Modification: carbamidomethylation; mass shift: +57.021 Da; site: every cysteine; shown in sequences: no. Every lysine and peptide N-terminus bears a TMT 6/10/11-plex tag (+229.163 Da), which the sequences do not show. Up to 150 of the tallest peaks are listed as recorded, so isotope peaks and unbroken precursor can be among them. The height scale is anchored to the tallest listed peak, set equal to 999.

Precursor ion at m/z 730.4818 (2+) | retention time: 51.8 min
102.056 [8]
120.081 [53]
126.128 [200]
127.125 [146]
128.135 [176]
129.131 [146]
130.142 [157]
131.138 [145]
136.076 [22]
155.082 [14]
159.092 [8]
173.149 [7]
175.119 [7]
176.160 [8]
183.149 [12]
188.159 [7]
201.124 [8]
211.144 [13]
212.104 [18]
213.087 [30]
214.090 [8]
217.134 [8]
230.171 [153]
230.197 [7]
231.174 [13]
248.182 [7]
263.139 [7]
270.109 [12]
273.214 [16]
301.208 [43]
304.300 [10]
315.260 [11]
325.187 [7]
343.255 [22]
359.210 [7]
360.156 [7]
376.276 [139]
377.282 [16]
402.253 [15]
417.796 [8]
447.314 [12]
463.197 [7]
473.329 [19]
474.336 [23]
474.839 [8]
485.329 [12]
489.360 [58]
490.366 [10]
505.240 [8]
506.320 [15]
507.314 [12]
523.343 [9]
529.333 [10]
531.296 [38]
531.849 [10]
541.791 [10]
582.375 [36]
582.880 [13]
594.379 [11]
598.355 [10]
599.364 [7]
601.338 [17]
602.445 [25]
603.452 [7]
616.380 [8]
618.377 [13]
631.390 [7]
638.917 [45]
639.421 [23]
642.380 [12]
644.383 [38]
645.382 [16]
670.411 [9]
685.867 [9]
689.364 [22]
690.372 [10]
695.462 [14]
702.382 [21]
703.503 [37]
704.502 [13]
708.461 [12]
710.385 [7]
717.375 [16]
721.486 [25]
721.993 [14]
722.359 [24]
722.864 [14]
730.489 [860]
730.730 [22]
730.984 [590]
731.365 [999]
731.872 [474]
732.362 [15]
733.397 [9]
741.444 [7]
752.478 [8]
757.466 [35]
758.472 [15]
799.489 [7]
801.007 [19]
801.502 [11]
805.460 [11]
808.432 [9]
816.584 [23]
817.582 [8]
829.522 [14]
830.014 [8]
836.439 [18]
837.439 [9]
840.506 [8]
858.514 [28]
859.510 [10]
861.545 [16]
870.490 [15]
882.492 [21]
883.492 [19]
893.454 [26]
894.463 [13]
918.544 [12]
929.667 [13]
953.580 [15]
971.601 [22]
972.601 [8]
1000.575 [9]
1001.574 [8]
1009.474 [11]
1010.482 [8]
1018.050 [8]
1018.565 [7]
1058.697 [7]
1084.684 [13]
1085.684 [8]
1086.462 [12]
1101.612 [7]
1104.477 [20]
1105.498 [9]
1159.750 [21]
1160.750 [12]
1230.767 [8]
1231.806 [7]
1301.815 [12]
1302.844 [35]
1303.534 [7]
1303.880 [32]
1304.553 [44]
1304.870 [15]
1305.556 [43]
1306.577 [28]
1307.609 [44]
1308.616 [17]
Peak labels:
m/z 376.276: y1 +K
m/z 489.360: y2 +L
m/z 602.445: y3 +L
m/z 816.584: y5 +LT
m/z 929.667: y6 +L
m/z 1058.697: y7 +E
m/z 1159.750: y8 +T
m/z 301.208: b1 +A
m/z 402.253: b2 +T
m/z 531.296: b3 +E
m/z 644.383: b4 +L
m/z 757.466: b5 +L
m/z 858.514: b6 +T
m/z 971.601: b7 +L
m/z 1084.684: b8 +L
m/z 840.506: b6-18
m/z 953.580: b7-18
m/z 273.214: a1
m/z 102.056: Imm-E
m/z 230.171: whole tag
m/z 126.128: reporter ion
m/z 127.125: reporter ion
m/z 128.135: reporter ion
m/z 129.131: reporter ion
m/z 130.142: reporter ion
m/z 131.138: reporter ion
m/z 231.174: whole tag iso1
m/z 377.282: y1 iso1
m/z 490.366: y2 iso1
m/z 603.452: y3 iso1
m/z 645.382: b4 iso1
m/z 758.472: b5 iso1
m/z 817.582: y5 iso1
m/z 859.510: b6 iso1
m/z 972.601: b7 iso1
m/z 1085.684: b8 iso1
m/z 1160.750: y8 iso1
Proposed peptide: ATELLTLLK
ID confidence: 99%
Modified residues: only the fixed ones
Monoisotopic mass: 1458.9427 Da
Residues whose order the peaks leave open: none
Looks chimeric with: TSISDM(+15.99)ELALPDFFK/3 at m/z 730.06, with y2 523.343, y3 670.411, b5 733.397, y5 882.492, b7 1009.474

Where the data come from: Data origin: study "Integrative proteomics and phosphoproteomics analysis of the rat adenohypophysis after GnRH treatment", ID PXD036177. Source organism: Rattus norvegicus. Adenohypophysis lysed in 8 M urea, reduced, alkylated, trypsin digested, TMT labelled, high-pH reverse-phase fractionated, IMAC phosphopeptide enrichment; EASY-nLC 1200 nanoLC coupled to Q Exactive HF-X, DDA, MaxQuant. The peptides result from digestion with trypsin. The fragments were produced by HCD.